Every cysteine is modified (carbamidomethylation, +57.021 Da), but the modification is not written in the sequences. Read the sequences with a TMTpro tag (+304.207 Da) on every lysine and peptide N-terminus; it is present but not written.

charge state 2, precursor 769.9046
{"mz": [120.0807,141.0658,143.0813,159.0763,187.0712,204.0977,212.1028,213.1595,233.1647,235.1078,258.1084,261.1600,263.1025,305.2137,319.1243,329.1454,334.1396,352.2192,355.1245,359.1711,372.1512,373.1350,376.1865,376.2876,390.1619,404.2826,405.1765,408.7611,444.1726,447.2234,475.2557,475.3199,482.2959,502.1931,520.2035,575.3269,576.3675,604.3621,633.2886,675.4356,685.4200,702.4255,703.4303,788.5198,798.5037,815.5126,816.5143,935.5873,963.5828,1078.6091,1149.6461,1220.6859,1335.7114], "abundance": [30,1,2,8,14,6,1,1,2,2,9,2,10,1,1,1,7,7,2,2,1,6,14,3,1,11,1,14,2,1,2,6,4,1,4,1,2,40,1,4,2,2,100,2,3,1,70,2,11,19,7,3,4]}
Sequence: VAEVLFDAADAN
Reliability: 99%
Molecular formula: C62[13C]7H108N14[15N]2O23
Precursor mass error: -0.2 ppm
Share of listed intensity explained: 89%
Backbone bonds with an ion: 10 of 11
Neutral mass: 1537.795 Da
Cleavage: one end was not made by the enzyme
Order taken from the database: A11-N12
Assignments: 120.0807: imm(F), 143.0813: AA internal, 187.0712: y(2)-NH3, 204.0977: y(2), 213.1595: VL internal, 233.1647: LF-CO internal, 235.1078: FD-CO internal, 258.1084: DAA internal, 261.1600: LF internal, 263.1025: FD internal, 305.2137: whole tag, 319.1243: y(3), 329.1454: AADA internal, 334.1396: FDA internal, 372.1512: y(4)-H2O, 373.1350: y(4)-NH3, 376.1865: LFD internal, 376.2876: a(1), 390.1619: y(4), 404.2826: b(1), 405.1765: FDAA internal, 444.1726: y(5)-NH3, 447.2234: LFDA internal, 475.2557: VLFD internal, 475.3199: b(2), 576.3675: a(3), 604.3621: b(3), 675.4356: a(4), 685.4200: b(4)-H2O, 703.4303: b(4), 788.5198: a(5), 798.5037: b(5)-H2O, 816.5143: b(5), 935.5873: a(6), 963.5828: b(6), 1078.6091: b(7), 1149.6461: b(8), 1220.6859: b(9), 1335.7114: b(10)

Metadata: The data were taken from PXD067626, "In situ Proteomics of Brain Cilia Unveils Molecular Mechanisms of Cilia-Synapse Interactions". Organism of origin: Mus musculus. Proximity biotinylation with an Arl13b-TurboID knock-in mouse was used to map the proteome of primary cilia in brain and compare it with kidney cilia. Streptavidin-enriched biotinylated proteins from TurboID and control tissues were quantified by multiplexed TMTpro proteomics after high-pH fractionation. Protease for the digest: trypsin. The technique used to fragment the peptides was HCD.